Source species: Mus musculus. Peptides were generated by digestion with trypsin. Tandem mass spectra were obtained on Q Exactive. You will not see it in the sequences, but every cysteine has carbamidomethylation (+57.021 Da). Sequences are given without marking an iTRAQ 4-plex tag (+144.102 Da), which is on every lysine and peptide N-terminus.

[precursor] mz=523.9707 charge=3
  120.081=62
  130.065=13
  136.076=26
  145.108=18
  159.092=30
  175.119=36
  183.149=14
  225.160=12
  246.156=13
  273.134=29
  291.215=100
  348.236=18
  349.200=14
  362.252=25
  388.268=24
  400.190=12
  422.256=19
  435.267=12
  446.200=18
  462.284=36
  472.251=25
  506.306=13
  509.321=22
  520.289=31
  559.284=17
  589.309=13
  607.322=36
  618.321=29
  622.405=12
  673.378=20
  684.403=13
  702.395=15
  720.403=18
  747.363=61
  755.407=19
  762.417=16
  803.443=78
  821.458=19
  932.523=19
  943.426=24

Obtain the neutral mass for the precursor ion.
It is 1568.890 Da, since (m/z − 1.00728) × 3 gives that value.

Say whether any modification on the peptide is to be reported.
No reportable modification.

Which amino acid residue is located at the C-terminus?
Arginine (R).

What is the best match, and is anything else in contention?
EGDLITLLVPEAR, probability 0.90

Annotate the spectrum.
145.108,intact tag
175.119,y1
246.156,y2
446.200,b3
472.251,y4
559.284,b4
684.403,y6
755.407,b6-H2O
Another precursor seems to contribute: GFLPNFQLFAK [z=3] - y1 291.215, b2 349.200, y2 362.252, b3 462.284, y3 509.321, y4 622.405, b5 673.378